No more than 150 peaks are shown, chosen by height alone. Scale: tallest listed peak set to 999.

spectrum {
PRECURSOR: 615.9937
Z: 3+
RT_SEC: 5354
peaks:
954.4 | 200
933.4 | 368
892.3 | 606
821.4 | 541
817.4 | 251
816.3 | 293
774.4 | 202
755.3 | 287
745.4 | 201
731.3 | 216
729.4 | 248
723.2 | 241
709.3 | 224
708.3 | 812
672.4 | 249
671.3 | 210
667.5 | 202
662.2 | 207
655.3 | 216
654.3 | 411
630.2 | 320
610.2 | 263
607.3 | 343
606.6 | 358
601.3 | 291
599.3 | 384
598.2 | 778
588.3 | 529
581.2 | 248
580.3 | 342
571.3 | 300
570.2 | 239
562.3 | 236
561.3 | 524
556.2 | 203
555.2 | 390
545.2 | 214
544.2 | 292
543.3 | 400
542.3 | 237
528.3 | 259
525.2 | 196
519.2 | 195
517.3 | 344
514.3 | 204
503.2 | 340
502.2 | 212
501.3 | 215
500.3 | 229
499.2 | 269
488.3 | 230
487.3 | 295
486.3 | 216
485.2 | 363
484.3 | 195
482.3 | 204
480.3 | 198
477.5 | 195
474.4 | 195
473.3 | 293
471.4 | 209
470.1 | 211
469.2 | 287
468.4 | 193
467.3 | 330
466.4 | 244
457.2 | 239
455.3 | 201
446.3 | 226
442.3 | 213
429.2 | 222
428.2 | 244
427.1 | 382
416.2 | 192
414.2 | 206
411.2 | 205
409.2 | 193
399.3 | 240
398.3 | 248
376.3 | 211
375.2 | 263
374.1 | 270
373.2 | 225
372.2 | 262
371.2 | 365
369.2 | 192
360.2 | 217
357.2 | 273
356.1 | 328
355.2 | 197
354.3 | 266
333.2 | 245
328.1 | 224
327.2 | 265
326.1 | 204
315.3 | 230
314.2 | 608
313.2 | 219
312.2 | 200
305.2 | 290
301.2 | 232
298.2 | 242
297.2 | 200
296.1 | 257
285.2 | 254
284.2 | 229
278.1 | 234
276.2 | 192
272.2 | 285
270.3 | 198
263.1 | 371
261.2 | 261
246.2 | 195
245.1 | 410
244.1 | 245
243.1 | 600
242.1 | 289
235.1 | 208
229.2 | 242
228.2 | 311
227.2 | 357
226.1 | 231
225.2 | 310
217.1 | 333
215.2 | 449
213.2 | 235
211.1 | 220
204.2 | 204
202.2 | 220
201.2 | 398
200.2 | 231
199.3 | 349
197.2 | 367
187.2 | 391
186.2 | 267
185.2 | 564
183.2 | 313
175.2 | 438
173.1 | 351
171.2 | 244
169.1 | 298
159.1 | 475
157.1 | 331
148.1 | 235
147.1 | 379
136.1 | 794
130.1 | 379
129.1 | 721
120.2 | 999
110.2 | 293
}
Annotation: y1 +K 147.1; y2 +G 204.2; y3 +T 305.2; y6 +NAA 561.3; y7 +F 708.3; y8 +I 821.4; y9 +A 892.3; b2 +[Acetyl]-EA 243.1; b4 +AI 427.1; b5 +Q 555.2; b6 +V 654.3; b9 +SNV 954.4; b3-H2O 296.1; imm(F) 120.2; y6 M+1 562.3; b6 M+1 655.3; y7 M+1 709.3
Putative peptide: [Acetyl]-EAAIQVSNVAIFNAATGK (probable, 90%)
Monoisotopic mass: 1844.9632 Da; Explained intensity: 16%; Backbone bonds with an ion: 11 of 17; Neutral mass: 1844.959 Da

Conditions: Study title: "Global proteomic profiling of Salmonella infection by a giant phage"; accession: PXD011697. The sample was sourced from Salmonella phage SPN3US. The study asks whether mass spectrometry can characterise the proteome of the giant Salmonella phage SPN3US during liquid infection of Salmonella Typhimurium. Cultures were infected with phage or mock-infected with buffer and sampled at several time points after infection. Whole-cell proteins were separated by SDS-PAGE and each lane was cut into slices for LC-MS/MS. Cells pelleted, boiled in SDS buffer, separated on 12% SDS-PAGE, each lane cut into six slices, reduced (TCEP), alkylated (iodoacetamide), trypsin digested in gel; HPLC-ESI-MS/MS on Orbitrap Fusion Lumos. Conditions of this sample: material: cells; medium: M9CA medium with glucose. Proteins were proteolysed with trypsin. Acquisition instrument: Orbitrap Fusion Lumos. Fragment m/z values are accurate only to about 0.5.